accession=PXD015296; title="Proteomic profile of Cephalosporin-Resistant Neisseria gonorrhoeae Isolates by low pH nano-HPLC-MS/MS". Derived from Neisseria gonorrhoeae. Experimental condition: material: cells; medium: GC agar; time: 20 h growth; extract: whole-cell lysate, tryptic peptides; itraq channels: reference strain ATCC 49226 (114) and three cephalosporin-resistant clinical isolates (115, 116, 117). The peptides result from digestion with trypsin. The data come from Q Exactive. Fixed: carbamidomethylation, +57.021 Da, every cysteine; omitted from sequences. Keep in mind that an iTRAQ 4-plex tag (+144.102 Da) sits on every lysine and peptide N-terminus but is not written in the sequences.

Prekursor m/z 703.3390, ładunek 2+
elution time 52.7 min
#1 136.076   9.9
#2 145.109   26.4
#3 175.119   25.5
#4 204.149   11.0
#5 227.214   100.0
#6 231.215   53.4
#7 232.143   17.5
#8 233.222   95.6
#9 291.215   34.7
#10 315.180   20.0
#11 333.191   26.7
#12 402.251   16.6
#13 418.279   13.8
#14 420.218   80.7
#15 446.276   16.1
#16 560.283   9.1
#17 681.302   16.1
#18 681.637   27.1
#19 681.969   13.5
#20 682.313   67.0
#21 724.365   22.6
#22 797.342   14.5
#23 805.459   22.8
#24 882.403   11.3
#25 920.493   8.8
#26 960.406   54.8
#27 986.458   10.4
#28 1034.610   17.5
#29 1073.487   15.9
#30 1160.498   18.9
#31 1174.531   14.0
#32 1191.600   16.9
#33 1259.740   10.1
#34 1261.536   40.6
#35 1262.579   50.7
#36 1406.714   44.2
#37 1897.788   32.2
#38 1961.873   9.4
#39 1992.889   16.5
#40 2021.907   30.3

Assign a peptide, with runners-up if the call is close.
STIYDFDTGSR
Match confidence: 99%
Other possibilities: none found

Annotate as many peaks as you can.
mz,ion
420.22,y4
682.31,y6
960.41,y8
333.19,b2
145.11,cleaved tag
175.12,y1
724.37,b5
315.18,b2-H2O
232.14,b1
446.28,b3
1073.49,y9
797.34,y7
1174.53,y10
418.28,a3
204.15,a1
986.46,b7
136.08,immonium Y

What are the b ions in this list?
b1, b2, b3, b5 and b7.

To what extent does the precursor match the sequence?
With a calculated m/z of 703.3394, the error comes to -0.6 ppm.

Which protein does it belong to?
Outer membrane protein P.IIC (piiC, P09888), residues 152 to 162 (other genes whose proteins hold it: 6).

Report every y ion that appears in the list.
y1, y4, y6, y7, y8, y9 and y10.